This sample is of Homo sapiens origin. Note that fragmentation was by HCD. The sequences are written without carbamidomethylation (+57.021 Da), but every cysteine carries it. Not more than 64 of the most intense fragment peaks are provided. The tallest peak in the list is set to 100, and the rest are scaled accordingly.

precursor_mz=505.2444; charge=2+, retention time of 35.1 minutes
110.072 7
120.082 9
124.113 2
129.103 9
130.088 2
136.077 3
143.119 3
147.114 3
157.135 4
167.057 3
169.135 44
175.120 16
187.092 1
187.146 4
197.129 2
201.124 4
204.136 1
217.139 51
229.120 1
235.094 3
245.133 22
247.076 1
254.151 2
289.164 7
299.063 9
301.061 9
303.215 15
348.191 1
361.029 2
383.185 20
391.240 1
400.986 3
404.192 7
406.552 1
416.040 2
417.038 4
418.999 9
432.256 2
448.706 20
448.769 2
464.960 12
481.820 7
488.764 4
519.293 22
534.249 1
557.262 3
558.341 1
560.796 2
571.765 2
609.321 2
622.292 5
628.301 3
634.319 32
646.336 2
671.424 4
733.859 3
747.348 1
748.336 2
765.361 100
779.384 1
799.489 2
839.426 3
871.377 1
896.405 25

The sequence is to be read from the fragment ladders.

Converting the precursor at m/z 505.2444 (2+) to neutral mass gives 1008.474 Da.

y series, read from the C-terminus, starting from water plus a proton (19.018):
y1 175.120: +156.102 = R
y2 303.215: +128.095 = K
y3 432.256: +129.041 = E
y4 519.293: +87.037 = S
y5 634.319: +115.026 = D
y6 765.361: +131.042 = M
y7 896.405: +131.044 = M
From the last y ion up to MH+: 113.08 = L/I

This spectrum was matched to LMMDSEKR, which has a computed mass of 1008.473 Da. The masses do not tell L from I, so that choice is not read from the ladders.

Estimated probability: 99%
Interpreted peaks:
175.12	y1
217.14	a2
245.13	b2
247.08	internal MD
303.22	y2
383.19	y6++
432.26	y3
448.71	y7++
519.29	y4
634.32	y5
747.35	y6-H2O
748.34	y6-NH3
765.36	y6
896.41	y7